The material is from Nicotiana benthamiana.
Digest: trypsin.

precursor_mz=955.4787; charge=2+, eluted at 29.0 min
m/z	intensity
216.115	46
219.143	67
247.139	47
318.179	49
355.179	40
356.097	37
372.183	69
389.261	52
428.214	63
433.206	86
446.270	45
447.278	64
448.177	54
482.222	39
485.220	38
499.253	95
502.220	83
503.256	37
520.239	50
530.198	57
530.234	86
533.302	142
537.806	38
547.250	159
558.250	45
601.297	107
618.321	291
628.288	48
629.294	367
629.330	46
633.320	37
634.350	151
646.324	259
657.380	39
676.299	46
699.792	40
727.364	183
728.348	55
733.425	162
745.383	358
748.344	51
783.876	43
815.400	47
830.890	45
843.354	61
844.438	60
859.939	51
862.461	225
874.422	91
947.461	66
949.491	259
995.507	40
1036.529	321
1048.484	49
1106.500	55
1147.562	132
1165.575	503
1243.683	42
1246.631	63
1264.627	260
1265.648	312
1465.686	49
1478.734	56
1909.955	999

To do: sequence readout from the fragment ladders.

The precursor ion (m/z 955.4787, charge 2+) has a neutral mass of 1908.943 Da.

y series, C-terminal end first, starting from the mass of water plus a proton (19.018):
y 446.270: +427.252 = a gap, left open
y 533.302: +87.032 = S
y 634.350: +101.048 = T
y 733.425: +99.075 = V
y 862.461: +129.036 = E
y 949.491: +87.030 = S
y 1036.529: +87.038 = S
y 1165.575: +129.046 = E
y 1264.627: +99.052 = V
From the last y ion to the intact peptide (MH+): 645.32 = a gap, left open

From a start of one proton (1.007), the b ions read from the N-terminal end:
b 318.179: +317.172 = a gap, left open
b 433.206: +115.027 = D
b 547.250: +114.044 = N
b 646.324: +99.074 = V
b 745.383: +99.059 = V
b 874.422: +129.039 = E
b 1048.484: +174.062 = maybe S + S

That gives {317.172}DNVVESSEVTS{427.252}; these steps do not settle the rest.

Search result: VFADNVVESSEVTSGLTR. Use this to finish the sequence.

VFA accounts for the 317.172 gap (calc. 317.174).
GLTR accounts for the 427.252 gap (calc. 427.254).
Peptide mass: 1908.943 Da (calculated).

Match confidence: 99%
Annotation: 318.179 b3; 428.214 DNVV internal; 433.206 b4; 446.270 y4; 533.302 y5; 547.250 b5; 618.321 a6; 629.294 b6-NH3; 634.350 y6; 646.324 b6; 727.364 b7-H2O; 728.348 b7-NH3; 733.425 y7; 745.383 b7; 844.438 y8-H2O; 862.461 y8; 874.422 b8; 949.491 y9; 1036.529 y10; 1048.484 b10; 1147.562 y11-H2O; 1165.575 y11; 1246.631 y12-H2O; 1264.627 y12